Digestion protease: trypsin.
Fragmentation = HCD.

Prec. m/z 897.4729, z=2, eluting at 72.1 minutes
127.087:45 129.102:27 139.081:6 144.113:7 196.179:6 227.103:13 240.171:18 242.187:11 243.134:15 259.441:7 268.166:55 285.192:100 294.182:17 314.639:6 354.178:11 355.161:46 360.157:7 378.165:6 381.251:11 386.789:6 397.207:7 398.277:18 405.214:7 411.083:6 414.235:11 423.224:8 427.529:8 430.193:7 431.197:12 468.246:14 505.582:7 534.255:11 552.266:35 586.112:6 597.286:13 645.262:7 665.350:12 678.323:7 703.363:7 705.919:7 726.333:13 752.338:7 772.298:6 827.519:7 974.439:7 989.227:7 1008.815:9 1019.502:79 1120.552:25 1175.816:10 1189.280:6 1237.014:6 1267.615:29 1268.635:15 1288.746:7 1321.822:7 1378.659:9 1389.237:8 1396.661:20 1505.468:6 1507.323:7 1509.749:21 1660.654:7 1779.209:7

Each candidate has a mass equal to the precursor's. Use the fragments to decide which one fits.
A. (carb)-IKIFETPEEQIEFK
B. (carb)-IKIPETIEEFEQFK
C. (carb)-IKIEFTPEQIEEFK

(C)

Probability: 95%
Interpreted peaks: b2 = 285.192, y8 = 1019.502, b2-NH3 = 268.166, int(PEQ) = 355.161, y4 = 552.266, y10 = 1267.615, a1 = 129.102, y9 = 1120.552, y12 = 1509.749, y11 = 1396.661, b3 = 398.277, y2 = 294.182, int(IE) = 243.134, int(PEQI) = 468.246, int(PE) = 227.103, int(PEQIEE) = 726.333, int(PEQIE) = 597.286, y5 = 665.350, y4-H2O = 534.255, b3-NH3 = 381.251, int(KI) = 242.187, y11-H2O = 1378.659, y3 = 423.224, int(EFT-H2O) = 360.157, y3-H2O = 405.214, int(EFT) = 378.165